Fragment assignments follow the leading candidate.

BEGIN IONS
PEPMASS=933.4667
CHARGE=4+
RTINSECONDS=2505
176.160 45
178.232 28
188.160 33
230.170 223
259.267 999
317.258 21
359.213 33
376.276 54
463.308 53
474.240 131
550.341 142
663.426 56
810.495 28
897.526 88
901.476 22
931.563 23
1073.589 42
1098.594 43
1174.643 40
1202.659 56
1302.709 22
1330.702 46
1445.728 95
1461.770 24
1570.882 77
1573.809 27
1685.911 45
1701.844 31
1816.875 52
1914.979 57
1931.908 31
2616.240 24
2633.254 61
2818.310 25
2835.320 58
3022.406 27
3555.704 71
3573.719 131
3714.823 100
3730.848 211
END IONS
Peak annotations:
376.276,y1+
463.308,y2+
550.341,y3+
663.426,y4+
810.495,y5+
897.526,y6+
1098.594,y8+
1570.882,y10+
1685.911,y11+
1914.979,y13+
359.213,b1+
474.240,b2+
1330.702,b7+
1701.844,b10+
1816.875,b11+
1931.908,b12+
2633.254,b16+
2616.240,b16-NH3+
1302.709,a7+
3730.848,parent+
230.170,cleaved tag
ID: [TMT6plex]-EDQK[TMT6plex]NEQNQEDN[Deamidated]NDK[TMT6plex]DSNSFISSK[TMT6plex] (confidence 55%) or [TMT6plex]-EDQK[TMT6plex]NEQNQEDNN[Deamidated]DK[TMT6plex]DSNSFISSK[TMT6plex] (confidence 25%) or [TMT6plex]-EDQK[TMT6plex]NEQN[Deamidated]QEDNNDK[TMT6plex]DSNSFISSK[TMT6plex] (confidence 15%)
The site of the modification is ambiguous.
From protein: Spore coat protein B (cotB, P07789)
Residues: 232-255
Measured neutral mass: 3729.838 Da

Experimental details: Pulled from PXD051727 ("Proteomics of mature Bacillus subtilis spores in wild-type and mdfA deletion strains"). The sample comes from Bacillus subtilis PY79. Conditions of this sample: strain: PY79; material: mature spores; extract: high pH reversed-phase peptide fraction; fraction: 2. Cleaved with trypsin. Tandem mass spectra were obtained on Orbitrap Fusion.